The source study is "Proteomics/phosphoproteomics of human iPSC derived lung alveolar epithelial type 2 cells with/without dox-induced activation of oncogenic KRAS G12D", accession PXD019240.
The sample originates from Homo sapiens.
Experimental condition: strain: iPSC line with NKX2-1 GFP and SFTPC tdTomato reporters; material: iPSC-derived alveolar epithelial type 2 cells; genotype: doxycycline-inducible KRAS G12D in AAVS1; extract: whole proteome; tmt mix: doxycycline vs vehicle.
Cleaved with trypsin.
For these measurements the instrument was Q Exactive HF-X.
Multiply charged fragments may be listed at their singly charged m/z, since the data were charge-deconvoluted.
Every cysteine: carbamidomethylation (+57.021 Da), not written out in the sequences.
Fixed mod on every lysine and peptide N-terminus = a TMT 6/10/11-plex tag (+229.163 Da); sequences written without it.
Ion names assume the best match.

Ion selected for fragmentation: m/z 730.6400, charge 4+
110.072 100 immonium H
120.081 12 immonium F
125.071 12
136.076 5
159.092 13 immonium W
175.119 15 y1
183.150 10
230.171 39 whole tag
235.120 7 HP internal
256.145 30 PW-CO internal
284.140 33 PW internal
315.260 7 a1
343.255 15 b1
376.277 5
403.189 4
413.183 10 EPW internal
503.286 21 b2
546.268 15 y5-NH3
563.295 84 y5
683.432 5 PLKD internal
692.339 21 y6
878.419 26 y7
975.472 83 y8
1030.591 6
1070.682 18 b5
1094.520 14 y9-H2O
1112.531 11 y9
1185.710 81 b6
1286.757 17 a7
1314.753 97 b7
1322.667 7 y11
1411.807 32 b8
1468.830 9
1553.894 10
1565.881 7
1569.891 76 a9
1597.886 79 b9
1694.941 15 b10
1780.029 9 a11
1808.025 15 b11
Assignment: LCPLKDEPWPIHPWEPGSFR 0.99
Chemical formula: C132[13C]8H205N31[15N]2O33S | Theoretical neutral mass: 2918.5307 Da | Mass error: +0.1 ppm | Bonds covered: 14 of 19 | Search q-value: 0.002 | Protein: Large ribosomal subunit protein uL3m (MRPL3, P09001) | Organism: Homo sapiens | Neutral mass: 2918.531 Da | Order taken from the database: P3-K5, P16-F19